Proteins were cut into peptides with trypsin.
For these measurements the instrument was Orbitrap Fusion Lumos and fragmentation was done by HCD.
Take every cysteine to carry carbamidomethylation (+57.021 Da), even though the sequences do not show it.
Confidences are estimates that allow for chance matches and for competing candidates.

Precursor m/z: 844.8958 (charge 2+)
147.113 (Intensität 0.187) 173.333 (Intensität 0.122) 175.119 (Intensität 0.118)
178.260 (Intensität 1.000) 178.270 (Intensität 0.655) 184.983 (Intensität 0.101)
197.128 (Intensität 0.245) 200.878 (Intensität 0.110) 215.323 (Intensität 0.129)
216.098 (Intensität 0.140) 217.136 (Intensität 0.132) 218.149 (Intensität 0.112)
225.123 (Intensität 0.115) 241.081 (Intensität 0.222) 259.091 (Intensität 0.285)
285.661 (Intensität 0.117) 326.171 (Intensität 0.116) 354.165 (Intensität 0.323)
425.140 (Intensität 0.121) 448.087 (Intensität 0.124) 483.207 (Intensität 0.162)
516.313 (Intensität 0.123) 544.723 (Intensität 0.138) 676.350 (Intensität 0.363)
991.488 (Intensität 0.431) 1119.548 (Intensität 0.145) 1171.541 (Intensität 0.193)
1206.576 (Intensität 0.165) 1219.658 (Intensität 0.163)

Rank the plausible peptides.
1. [-17.0265]-QLEESQDSLSEELAK 0.99

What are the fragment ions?
y_1	147.113
y_2	218.149
y_6	676.350
y_9	991.488
y_10	1119.548
y_11	1206.576
b_2	225.123
b_3	354.165
b_4	483.207
a_2	197.128
a_3	326.171

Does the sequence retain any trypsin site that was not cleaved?
There are none.

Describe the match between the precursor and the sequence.
The deviation from the calculated m/z of 844.8967 is -1.1 ppm.

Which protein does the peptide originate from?
Kinesin-like protein (KIF5C, A0A096NSN1, Papio anubis), residues 676 to 690.